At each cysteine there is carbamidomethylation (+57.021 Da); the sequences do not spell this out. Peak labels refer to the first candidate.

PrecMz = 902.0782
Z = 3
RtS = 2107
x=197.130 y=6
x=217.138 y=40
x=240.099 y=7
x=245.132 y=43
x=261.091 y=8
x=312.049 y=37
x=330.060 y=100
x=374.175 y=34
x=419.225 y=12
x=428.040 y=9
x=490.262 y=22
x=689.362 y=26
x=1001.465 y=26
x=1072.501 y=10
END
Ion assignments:
- a2, 217.138
- b2, 245.132
- internal ME, 261.091
- b3, 374.175
- y4, 419.225
- y5, 490.262
- y7, 689.362
- y11-98, 1001.465
- y12-98, 1072.501
Suggested sequence: LMEIAQQQHAQQQAGS(ph)ADAQASNAK, probable
Modifications: phosphorylation on S16
Precursor mass error: +2.1 ppm
Bonds covered: 5 of 24
Neutral mass: 2703.213 Da
Order not fixed by the main ion series: L1-M2, I4-D18, A19-Q20, S22-K25

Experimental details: The sample comes from Klebsiella pneumoniae. Proteins were proteolysed with trypsin. These spectra were measured on TripleTOF 5600.